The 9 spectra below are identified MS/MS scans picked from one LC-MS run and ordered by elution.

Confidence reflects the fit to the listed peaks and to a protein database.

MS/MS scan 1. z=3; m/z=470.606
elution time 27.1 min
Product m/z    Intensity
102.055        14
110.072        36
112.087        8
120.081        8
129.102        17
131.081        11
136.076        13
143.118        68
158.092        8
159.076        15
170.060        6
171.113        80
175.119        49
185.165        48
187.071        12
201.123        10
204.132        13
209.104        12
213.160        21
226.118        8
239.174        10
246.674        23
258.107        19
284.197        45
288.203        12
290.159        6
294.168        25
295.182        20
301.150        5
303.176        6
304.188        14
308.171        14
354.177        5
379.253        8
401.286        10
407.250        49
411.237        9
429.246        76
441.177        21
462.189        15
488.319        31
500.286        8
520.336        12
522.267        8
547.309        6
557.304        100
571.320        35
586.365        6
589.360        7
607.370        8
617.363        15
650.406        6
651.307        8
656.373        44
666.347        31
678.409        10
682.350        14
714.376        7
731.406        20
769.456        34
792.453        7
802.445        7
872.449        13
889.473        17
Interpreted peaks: 175.119 = y1, 288.203 = y2, 401.286 = y3, 488.319 = y4, 617.363 = y5, 731.406 = y6, 802.445 = y7, 889.473 = y8, 294.168 = b2, 407.250 = b3, 204.132 = b3(2+), 520.336 = b4, 607.370 = b5, 304.188 = b5(2+), 678.409 = b6, 792.453 = b7, 158.092 = y1-NH3, 714.376 = y6-NH3, 872.449 = y8-NH3, 589.360 = b5-H2O, 295.182 = b5-H2O(2+), 379.253 = a3, 650.406 = a6, 102.055 = imm. E, 110.072 = imm. H, 112.087 = imm. R-NH3
Candidate: RHLISANESLLR picked at isotope +1, very strong
PTMs: none
Calculated mass: 1407.7946 Da
Intensity explained: 33%
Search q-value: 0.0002
Neutral mass: 1408.796 Da (M+1 peak)
Order taken from the database: R1-H2

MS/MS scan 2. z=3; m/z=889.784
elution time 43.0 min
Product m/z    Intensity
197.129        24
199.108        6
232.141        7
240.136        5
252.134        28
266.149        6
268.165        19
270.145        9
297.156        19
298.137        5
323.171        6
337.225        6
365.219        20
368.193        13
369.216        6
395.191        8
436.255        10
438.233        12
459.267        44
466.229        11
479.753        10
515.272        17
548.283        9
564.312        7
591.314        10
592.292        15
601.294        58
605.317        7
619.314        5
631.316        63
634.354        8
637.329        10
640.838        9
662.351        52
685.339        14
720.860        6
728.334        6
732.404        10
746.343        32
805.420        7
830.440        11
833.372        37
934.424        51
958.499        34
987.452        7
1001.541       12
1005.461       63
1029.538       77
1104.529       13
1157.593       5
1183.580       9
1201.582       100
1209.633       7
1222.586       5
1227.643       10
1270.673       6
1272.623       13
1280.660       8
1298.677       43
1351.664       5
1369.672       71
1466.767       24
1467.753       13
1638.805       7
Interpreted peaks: 232.141 = y2, 459.267 = y5, 631.316 = y7, 746.343 = y8, 833.372 = y9, 934.424 = y10, 1005.461 = y11, 1104.529 = y12, 1201.582 = y13, 601.294 = y13(2+), 1272.623 = y14, 1369.672 = y15, 685.339 = y15(2+), 720.860 = y16(2+), 1638.805 = y18, 298.137 = b3, 395.191 = b4, 466.229 = b5, 662.351 = b7, 830.440 = b9, 958.499 = b10, 1029.538 = b11, 1227.643 = b13, 1298.677 = b14, 1466.767 = b16, 728.334 = y8-H2O, 987.452 = y11-H2O, 1183.580 = y13-H2O, 592.292 = y13-H2O(2+), 1351.664 = y15-H2O, 1209.633 = b13-H2O, 1280.660 = b14-H2O, 270.145 = a3, 438.233 = a5, 634.354 = a7, 1001.541 = a11, 1270.673 = a14, 197.129 = internal-PV, 199.108 = internal-PT, 240.136 = internal-APA, 266.149 = internal-PAP, 268.165 = internal-APV, 297.156 = internal-PAQ, 365.219 = internal-PAPV, 368.193 = internal-PAQA, 369.216 = internal-PVAT, 436.255 = internal-PAPVA, 564.312 = internal-PVPAQA, 591.314 = internal-PEPAPV
Candidate: APEPAPVPAQAPTAPAPVATSN(deam)GDGGIGR, very strong
PTMs: deamidation on N22
Calculated mass: 2666.3300 Da
Intensity explained: 88%
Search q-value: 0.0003
Neutral mass: 2666.330 Da
Order taken from the database: A1-E3, P6-V7, P8-A9, P12-T13, G23-D24, G25-I27, G28-R29

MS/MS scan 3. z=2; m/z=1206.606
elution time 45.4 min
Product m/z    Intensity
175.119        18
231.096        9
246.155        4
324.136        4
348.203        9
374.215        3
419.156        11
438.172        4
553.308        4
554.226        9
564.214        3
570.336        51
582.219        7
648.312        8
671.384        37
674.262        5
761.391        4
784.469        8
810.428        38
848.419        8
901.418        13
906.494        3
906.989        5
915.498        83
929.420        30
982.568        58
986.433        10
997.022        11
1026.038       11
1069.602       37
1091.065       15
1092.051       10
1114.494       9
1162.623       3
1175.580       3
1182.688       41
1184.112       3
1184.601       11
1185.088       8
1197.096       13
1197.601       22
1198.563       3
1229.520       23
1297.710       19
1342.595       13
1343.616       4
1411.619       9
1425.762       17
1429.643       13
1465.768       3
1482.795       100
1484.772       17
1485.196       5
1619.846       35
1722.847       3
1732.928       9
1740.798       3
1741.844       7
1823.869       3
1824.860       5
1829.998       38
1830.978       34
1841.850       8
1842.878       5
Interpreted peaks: 175.119 = y1, 246.155 = y2, 374.215 = y3, 570.336 = y5, 671.384 = y6, 784.469 = y7, 982.568 = y9, 1069.602 = y10, 1182.688 = y11, 1297.710 = y12, 1425.762 = y13, 1482.795 = y14, 1619.846 = y15, 810.428 = y15(2+), 1732.928 = y16, 1829.998 = y17, 915.498 = y17(2+), 997.022 = y18(2+), 1091.065 = y20(2+), 231.096 = b2, 419.156 = b4, 582.219 = b5, 929.420 = b8, 986.433 = b9, 1114.494 = b10, 1229.520 = b11, 1342.595 = b12, 1429.643 = b13, 1740.798 = b16, 1841.850 = b17, 553.308 = y5-NH3, 1465.768 = y14-NH3, 906.494 = y17-H2O(2+), 906.989 = y17-NH3(2+), 564.214 = b5-H2O, 1411.619 = b13-H2O, 1722.847 = b16-H2O, 1823.869 = b17-H2O, 1824.860 = b17-NH3, 554.226 = a5, 901.418 = a8, 1197.096 = precursor-H2O(2+), 1197.601 = precursor-NH3(2+), 348.203 = internal-PLH, 438.172 = internal-HGQD, 648.312 = internal-PLHGQD
Candidate: TEMGYPLHGQDLSPTITPVQAR picked at isotope +1, very strong
PTMs: none
Calculated mass: 2410.1951 Da
Intensity explained: 86%
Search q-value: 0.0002
Neutral mass: 2411.197 Da (M+1 peak)
Order taken from the database: T1-E2, M3-G4, P14-T15, P18-V19

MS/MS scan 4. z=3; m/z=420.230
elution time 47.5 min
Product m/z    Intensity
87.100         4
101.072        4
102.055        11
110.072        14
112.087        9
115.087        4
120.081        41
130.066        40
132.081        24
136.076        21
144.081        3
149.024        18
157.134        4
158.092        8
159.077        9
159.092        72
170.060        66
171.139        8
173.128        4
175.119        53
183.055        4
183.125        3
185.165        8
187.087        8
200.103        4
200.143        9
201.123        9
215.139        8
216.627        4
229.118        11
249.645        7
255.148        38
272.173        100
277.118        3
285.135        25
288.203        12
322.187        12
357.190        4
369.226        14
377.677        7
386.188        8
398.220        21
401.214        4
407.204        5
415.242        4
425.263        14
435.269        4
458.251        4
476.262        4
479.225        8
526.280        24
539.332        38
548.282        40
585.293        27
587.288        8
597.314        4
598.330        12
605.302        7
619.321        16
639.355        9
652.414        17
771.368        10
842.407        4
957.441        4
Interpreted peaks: 175.119 = y1, 272.173 = y2, 401.214 = y3, 548.282 = y4, 619.321 = y5, 285.135 = b2, 398.220 = b3, 526.280 = b4, 639.355 = b5, 158.092 = y1-NH3, 255.148 = y2-NH3, 101.072 = imm. Q, 102.055 = imm. E, 110.072 = imm. H, 112.087 = imm. R-NH3, 120.081 = imm. F
Candidate: FHIQLAFEPR picked at isotope +1, very strong
PTMs: none
Calculated mass: 1256.6666 Da
Intensity explained: 42%
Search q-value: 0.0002
Neutral mass: 1257.668 Da (M+1 peak)
Order taken from the database: F1-H2

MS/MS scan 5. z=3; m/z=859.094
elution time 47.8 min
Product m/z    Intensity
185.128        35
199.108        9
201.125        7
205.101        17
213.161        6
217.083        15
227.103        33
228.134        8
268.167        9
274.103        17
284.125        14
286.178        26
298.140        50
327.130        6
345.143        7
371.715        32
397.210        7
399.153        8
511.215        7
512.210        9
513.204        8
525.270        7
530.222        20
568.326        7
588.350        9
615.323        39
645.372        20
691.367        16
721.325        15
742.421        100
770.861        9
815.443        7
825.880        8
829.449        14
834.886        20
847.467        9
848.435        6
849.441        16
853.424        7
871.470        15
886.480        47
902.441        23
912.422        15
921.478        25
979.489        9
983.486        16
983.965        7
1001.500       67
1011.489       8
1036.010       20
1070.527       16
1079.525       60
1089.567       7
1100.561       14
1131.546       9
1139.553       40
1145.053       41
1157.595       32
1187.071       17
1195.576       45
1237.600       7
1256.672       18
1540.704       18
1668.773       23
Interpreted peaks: 568.326 = y9(2+), 921.478 = y15(2+), 1036.010 = y17(2+), 1079.525 = y18(2+), 1145.053 = y19(2+), 1195.576 = y20(2+), 185.128 = b2, 286.178 = b3, 1070.527 = y18-H2O(2+), 1187.071 = y20-NH3(2+), 268.167 = b3-H2O
Candidate: ALTMSNDYELADDSRRDLIFTK picked at isotope +1, strong
PTMs: none
Calculated mass: 2573.2432 Da
Intensity explained: 24%
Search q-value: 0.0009
Neutral mass: 2574.260 Da (M+1 peak)
Order taken from the database: A1-L2, N6-D7, Y8-D13, S14-K22

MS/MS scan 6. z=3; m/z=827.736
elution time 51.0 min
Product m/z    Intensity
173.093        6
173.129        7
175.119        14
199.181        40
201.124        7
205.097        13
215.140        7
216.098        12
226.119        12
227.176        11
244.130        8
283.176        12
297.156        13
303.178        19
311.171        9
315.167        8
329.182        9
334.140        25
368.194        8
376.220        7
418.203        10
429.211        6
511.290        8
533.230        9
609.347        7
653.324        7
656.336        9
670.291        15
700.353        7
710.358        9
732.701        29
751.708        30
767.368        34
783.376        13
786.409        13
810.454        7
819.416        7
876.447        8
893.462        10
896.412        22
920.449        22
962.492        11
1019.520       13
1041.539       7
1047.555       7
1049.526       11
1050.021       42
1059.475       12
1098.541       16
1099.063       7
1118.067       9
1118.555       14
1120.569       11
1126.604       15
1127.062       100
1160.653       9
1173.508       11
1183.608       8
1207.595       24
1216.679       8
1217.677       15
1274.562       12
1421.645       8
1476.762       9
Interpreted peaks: 376.220 = y4, 653.324 = y7, 767.368 = y9, 896.412 = y10, 1059.475 = y11, 1173.508 = y12, 1274.562 = y13, 1421.645 = y14, 216.098 = b3, 329.182 = b4, 201.124 = y2-NH3, 311.171 = b4-H2O, 511.290 = b6-H2O
Candidate: GGTIVTVTSTAAFTNYEGGGGYSAAK picked at isotope +1, strong
PTMs: none
Calculated mass: 2479.1867 Da
Intensity explained: 17%
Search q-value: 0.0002
Neutral mass: 2480.186 Da (M+1 peak)
Order taken from the database: G1-T3, V5-A12, G20-Y22, S23-K26

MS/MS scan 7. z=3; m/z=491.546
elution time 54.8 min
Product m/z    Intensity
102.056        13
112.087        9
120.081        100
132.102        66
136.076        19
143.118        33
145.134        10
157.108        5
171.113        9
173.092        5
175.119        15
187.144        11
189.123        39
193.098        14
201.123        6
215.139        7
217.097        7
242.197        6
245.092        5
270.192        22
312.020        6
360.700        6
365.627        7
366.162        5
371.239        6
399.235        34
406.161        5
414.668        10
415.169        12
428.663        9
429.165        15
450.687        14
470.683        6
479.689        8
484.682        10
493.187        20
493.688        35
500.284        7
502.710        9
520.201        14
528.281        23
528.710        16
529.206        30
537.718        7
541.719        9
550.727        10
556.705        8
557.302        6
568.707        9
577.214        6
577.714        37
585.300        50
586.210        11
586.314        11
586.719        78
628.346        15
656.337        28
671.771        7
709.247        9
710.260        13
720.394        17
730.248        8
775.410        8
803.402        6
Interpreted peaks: 132.102 = y1, 189.123 = y2, 270.192 = b2, 399.235 = b3, 528.281 = b4, 585.300 = b5, 656.337 = b6, 803.402 = b7, 493.187 = b8(2+), 586.210 = b10(2+), 171.113 = y2-H2O, 577.214 = b10-H2O(2+), 242.197 = a2, 371.239 = a3, 500.284 = a4, 557.302 = a5, 628.346 = a6, 775.410 = a7, 102.056 = imm. E, 112.087 = imm. R-NH3, 120.081 = imm. F
Candidate: RLEEGAFEADLGL with an iron(III) ion in place of three protons (+52.911 Da); the site is not settled, strong
Neutral mass: 1471.616 Da

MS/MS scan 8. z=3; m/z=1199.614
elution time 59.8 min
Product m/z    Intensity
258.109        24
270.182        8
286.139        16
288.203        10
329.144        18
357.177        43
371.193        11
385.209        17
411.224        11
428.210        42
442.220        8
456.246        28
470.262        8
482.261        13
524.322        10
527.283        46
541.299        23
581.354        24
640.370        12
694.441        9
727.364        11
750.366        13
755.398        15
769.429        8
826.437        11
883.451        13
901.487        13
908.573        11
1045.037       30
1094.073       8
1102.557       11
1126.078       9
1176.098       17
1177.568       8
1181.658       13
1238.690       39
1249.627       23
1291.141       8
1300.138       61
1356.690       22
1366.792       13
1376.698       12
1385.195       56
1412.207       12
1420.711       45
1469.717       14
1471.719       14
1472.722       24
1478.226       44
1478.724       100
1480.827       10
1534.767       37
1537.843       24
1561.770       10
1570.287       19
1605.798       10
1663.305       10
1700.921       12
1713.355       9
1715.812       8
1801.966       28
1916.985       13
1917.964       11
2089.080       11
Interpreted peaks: 288.203 = y2, 524.322 = y4, 581.354 = y5, 694.441 = y6, 908.573 = y8, 1181.658 = y11, 1238.690 = y12, 1366.792 = y13, 1480.827 = y14, 1537.843 = y15, 769.429 = y15(2+), 1700.921 = y16, 1801.966 = y17, 901.487 = y17(2+), 1916.985 = y18, 2089.080 = y20, 1045.037 = y20(2+), 1102.557 = y21(2+), 1176.098 = y22(2+), 1249.627 = y23(2+), 1300.138 = y24(2+), 1356.690 = y25(2+), 1385.195 = y26(2+), 1420.711 = y27(2+), 1478.226 = y28(2+), 1534.767 = y29(2+), 1570.287 = y30(2+), 1605.798 = y31(2+), 1663.305 = y32(2+), 270.182 = b3, 385.209 = b4, 456.246 = b5, 527.283 = b6, 640.370 = b7, 755.398 = b8, 826.437 = b9, 883.451 = b10, 1291.141 = y24-H2O(2+), 1376.698 = y26-NH3(2+), 1412.207 = y27-NH3(2+), 1469.717 = y28-NH3(2+), 1561.770 = y30-NH3(2+), 258.109 = internal-DAA, 286.139 = internal-VDA, 357.177 = internal-VDAA, 371.193 = internal-DAAL, 1478.724 = y28(2+)+i
Candidate: AVVDAALDAGITFFDTADTYGNKGGSETLLGHVLR picked at isotope +2, very strong
PTMs: none
Calculated mass: 3593.8002 Da
Intensity explained: 81%
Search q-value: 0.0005
Neutral mass: 3595.820 Da (M+2 peak)
Order taken from the database: A1-V3, T16-A17, G25-E27, T28-L29, H32-V33, L34-R35

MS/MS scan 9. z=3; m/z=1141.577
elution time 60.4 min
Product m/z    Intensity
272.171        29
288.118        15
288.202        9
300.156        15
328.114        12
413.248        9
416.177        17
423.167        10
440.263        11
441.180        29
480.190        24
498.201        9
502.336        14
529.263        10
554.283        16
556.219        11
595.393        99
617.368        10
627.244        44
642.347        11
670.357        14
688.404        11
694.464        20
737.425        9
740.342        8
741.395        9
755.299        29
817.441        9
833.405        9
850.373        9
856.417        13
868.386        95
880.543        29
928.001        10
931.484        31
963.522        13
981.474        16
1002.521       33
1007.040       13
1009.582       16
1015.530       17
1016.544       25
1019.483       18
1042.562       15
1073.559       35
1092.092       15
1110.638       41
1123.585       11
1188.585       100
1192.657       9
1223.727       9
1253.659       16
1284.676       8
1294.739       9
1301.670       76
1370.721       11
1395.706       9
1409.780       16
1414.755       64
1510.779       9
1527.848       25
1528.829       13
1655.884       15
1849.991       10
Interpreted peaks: 272.171 = y2, 595.393 = y5, 694.464 = y6, 880.543 = y7, 1009.582 = y8, 1110.638 = y9, 1223.727 = y10, 1294.739 = y11, 1409.780 = y12, 1849.991 = y16, 300.156 = b3, 670.357 = b6, 741.395 = b7, 856.417 = b8, 1019.483 = b9, 328.114 = internal-DPD, 554.283 = internal-PDLLD
Candidate: AVELWAADYPDLLDPDDIDAITEWVPLLPR picked at isotope +1, very strong
PTMs: none
Calculated mass: 3420.7129 Da
Intensity explained: 27%
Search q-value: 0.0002
Neutral mass: 3421.709 Da (M+1 peak)
Order taken from the database: A1-E3, L4-A6, P10-D14, P15-I18, P26-L28, P29-R30

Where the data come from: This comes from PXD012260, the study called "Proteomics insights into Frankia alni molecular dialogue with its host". Sample: Frankia alni ACN14a. Sample conditions: strain: ACN14a. Proteins were digested with trypsin. Acquired on Q Exactive.